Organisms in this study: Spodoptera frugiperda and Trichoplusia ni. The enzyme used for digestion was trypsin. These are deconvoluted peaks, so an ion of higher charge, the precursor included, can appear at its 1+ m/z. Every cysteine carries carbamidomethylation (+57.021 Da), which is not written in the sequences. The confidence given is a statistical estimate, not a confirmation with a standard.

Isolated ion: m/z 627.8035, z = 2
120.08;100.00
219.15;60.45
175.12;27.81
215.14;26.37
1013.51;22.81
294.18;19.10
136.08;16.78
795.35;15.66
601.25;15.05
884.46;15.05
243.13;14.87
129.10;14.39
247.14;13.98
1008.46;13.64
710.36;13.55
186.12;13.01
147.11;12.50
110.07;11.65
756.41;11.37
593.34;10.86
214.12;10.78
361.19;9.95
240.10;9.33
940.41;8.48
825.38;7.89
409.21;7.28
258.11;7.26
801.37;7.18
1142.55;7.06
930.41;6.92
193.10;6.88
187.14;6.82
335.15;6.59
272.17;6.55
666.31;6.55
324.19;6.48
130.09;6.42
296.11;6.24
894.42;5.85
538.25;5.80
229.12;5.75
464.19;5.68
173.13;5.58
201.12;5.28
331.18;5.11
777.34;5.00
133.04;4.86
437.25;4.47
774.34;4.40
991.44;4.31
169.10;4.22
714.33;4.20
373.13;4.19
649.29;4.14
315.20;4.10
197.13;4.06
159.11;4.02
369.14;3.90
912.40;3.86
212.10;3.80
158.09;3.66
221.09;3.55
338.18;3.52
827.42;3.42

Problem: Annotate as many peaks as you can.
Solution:
147.11: y1
294.18: y2
409.21: y3
538.25: y4
666.31: y5
795.35: y6
894.42: y7
1008.46: y8
247.14: b2
361.19: b3
129.10: y1-18
130.09: y1-17
649.29: y5-17
777.34: y6-18
991.44: y8-17
219.15: a2
186.12: internal VN-28
201.12: internal VE-28
214.12: internal VN
229.12: internal VE
240.10: internal EQ-18
258.11: internal EQ
373.13: internal QED
120.08: immonium F

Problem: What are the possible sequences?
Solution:
- FVNVEQEDFK, firm

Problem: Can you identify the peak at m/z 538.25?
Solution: m/z 538.25 corresponds to y4, i.e. the last 4 residues (EDFK), charge 1+.

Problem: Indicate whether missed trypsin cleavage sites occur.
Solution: No, none.

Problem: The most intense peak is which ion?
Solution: The ion at m/z 120.08 is immonium F, corresponding to the immonium ion of phenylalanine.

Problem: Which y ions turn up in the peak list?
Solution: y1, y2, y3, y4, y5, y6, y7 and y8.